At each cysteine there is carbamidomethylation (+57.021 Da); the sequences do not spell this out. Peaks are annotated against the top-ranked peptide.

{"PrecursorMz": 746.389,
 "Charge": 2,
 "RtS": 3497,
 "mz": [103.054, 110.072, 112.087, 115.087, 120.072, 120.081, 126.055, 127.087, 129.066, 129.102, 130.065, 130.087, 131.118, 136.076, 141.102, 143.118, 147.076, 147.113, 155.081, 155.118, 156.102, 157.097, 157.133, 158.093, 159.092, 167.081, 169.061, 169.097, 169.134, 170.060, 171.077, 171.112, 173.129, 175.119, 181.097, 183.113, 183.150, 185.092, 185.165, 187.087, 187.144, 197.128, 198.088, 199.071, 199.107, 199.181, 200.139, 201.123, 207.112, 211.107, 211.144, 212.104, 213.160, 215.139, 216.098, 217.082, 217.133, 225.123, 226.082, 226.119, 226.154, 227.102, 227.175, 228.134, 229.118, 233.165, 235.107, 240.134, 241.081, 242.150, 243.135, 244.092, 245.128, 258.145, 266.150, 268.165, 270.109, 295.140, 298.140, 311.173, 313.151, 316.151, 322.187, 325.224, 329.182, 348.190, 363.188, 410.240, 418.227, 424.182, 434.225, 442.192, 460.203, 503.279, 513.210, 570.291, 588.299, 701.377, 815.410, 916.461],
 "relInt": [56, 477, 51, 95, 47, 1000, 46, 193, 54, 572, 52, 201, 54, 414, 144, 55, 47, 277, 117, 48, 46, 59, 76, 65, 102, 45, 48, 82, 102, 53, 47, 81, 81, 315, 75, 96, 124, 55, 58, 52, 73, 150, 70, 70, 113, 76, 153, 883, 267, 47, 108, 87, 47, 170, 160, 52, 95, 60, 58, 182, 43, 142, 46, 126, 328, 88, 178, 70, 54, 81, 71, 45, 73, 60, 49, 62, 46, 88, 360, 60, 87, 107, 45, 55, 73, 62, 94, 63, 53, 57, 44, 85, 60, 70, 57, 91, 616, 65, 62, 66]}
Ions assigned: 120.081: immonium F, 129.102: y_1-H2O, 130.087: y_1-NH3, 147.113: y_1, 198.088: internal-GAS-H2O, 201.123: a_2, 211.107: b_2-H2O, 216.098: internal-GAS, 226.119: internal-PGA, 229.118: b_2, 258.145: y_2-H2O, 268.165: internal-LPG, 298.140: b_3-H2O, 311.173: internal-LTN-H2O, 313.151: internal-PGAS, 316.151: b_3, 329.182: internal-LTN, 348.190: internal-ISF, 363.188: y_3, 434.225: y_4, 442.192: internal-PGASE, 570.291: y_6-H2O, 588.299: y_6, 701.377: y_7
Sequence: DISFLTNLPGASEK
Conf.: 50%
Alternative assignments: DLSFLTNLPGASEK (prob. 50%)
Mass alone cannot separate the I and L versions.
Measured neutral mass: 1490.763 Da

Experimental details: The proteins were cleaved with trypsin. The fragmentation method was HCD.